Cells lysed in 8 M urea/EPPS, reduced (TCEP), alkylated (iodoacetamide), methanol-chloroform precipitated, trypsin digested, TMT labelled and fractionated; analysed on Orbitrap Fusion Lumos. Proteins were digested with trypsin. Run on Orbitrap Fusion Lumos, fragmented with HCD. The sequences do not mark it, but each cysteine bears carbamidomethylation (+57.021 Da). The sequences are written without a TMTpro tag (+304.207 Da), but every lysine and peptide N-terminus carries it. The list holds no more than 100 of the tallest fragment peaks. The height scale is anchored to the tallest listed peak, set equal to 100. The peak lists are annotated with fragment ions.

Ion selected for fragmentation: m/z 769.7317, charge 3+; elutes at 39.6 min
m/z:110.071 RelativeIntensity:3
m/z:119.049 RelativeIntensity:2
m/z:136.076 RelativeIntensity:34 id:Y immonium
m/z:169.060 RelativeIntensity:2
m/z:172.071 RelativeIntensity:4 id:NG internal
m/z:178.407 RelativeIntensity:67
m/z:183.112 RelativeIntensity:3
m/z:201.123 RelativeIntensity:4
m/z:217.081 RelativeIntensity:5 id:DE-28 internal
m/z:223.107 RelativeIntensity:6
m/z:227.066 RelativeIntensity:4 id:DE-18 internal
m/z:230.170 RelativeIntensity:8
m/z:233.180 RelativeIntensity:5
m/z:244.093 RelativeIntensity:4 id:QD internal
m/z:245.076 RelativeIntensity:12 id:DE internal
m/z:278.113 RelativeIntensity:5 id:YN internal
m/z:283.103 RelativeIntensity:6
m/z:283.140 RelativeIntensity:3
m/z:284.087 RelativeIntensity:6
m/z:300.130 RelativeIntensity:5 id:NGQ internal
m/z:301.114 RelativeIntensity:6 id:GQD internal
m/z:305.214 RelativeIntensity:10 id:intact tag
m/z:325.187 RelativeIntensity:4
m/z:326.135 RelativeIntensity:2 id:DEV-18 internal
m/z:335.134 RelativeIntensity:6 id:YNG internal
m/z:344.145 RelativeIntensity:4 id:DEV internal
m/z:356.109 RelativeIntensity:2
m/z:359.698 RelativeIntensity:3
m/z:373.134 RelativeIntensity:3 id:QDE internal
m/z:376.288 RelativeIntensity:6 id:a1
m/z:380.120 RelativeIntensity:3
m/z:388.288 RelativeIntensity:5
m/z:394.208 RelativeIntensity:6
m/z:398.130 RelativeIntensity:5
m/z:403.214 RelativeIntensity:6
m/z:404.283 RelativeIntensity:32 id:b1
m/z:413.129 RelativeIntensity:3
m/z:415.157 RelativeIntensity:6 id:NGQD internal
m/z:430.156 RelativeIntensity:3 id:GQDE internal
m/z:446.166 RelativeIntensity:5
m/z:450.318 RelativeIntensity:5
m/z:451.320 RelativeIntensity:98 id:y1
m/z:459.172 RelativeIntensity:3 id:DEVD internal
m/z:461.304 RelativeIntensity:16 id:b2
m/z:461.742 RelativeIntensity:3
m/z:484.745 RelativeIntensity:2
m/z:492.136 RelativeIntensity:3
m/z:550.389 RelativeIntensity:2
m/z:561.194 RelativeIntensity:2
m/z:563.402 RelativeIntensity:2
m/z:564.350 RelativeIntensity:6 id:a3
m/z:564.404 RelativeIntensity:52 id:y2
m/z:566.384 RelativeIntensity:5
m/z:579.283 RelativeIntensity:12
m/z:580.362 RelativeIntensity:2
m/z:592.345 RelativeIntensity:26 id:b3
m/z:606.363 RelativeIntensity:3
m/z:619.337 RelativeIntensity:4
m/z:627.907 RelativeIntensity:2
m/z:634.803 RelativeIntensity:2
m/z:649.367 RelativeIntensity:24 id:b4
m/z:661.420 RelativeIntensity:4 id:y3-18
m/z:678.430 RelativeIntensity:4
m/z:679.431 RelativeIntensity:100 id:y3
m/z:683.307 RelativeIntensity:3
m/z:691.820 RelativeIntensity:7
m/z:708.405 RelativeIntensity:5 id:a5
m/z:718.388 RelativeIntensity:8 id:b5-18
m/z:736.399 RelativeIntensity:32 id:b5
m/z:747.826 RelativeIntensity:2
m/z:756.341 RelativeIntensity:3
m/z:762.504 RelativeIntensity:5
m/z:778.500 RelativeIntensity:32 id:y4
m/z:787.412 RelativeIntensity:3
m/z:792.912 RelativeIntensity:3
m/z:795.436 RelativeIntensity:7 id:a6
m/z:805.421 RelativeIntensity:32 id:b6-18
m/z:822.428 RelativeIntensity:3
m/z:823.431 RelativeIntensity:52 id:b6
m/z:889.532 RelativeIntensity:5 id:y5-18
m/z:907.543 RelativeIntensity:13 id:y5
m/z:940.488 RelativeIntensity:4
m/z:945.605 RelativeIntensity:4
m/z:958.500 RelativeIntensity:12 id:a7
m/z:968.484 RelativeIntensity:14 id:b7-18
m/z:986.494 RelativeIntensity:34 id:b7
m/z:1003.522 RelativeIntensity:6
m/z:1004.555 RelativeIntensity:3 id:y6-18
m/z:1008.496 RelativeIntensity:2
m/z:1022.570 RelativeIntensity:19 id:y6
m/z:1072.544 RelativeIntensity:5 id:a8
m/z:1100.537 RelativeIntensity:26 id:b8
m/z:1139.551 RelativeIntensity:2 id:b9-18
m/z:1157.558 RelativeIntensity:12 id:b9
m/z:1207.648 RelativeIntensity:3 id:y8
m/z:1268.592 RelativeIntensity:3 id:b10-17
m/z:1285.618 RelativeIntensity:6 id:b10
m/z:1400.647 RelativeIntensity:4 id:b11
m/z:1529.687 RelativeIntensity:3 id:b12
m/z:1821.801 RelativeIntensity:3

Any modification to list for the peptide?
None.

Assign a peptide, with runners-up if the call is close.
VGMGSSYNGQDEVDIK
Conf.: 99%

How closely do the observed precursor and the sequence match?
Compared with the calculated m/z (769.7309), the error amounts to +1.0 ppm.